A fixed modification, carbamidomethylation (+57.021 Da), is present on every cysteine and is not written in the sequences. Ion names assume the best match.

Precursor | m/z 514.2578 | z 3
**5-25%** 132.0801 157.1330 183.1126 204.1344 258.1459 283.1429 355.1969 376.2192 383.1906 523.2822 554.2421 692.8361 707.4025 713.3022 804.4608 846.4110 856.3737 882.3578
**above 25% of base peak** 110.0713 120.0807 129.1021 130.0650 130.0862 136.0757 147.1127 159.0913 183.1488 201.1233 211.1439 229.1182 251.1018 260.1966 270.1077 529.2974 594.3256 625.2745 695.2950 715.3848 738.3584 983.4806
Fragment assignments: 147.11 [y1], 260.20 [y2], 529.30 [y5], 846.41 [y7], 983.48 [y8], 229.12 [b2], 129.10 [y1-H2O], 130.09 [y1-NH3], 201.12 [a2], 270.11 [int. PGD], 383.19 [int. PGDI], 110.07 [imm(H)], 159.09 [imm(W)]
Ranking:
1. LDASK(+43.01)HMWPGDIK, toss-up
2. IDASK(+43.01)HMWPGDIK, toss-up
3. (+43.01)-LDASKHMWPGDIK, long shot
Observed mass: 1539.752 Da

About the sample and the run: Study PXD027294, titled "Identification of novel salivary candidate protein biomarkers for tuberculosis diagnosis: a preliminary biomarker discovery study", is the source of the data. organism=Homo sapiens. Sample details: material: saliva. The protease used was trypsin. Acquired on Q Exactive with HCD.